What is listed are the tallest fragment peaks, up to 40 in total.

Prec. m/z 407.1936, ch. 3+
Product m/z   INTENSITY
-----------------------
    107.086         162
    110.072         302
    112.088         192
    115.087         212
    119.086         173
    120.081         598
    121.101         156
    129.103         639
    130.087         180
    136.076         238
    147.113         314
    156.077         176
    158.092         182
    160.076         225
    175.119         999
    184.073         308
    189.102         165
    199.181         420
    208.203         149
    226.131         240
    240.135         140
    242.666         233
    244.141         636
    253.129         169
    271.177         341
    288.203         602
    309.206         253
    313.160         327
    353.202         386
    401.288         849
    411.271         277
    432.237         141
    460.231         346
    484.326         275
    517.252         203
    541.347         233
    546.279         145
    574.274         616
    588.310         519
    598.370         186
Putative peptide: RSS[+79.9663]FGGM[+15.9949]LLR
Confidence in the match: moderate
Competing matches: RS[+79.9663]SFGGM[+15.9949]LLR, very weak
Protein: Septin (NCU01998, Q7SFN3)
Protein positions: 8-17
Species: Neurospora crassa
Neutral mass: 1218.559 Da
Fragment matches for the leading candidate: {"175.12": "y1", "288.20": "y2", "401.29": "y3", "244.14": "b2", "158.09": "y1-NH3", "271.18": "y2-NH3", "484.33": "y4-CH4SO", "541.35": "y5-CH4SO", "588.31": "y5-NH3", "598.37": "y6-CH4SO", "226.13": "b2-H2O", "313.16": "b3-H3PO4", "460.23": "b4-H3PO4", "517.25": "b5-H3PO4", "574.27": "b6-H3PO4", "112.09": "imm. R-NH3", "120.08": "imm. F"}

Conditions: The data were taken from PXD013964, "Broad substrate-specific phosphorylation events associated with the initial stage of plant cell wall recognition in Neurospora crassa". Organism(s): Neurospora crassa. The sample: strain: FGSC 2489; genotype: wild type; medium: Vogel's salts, pre-grown on 2% sucrose; treatment: cellobiose; dose: 0.5%; time: 2 minute; extract: IMAC phosphopeptide enrichment. Cleavage enzyme: trypsin. Recorded on Q Exactive.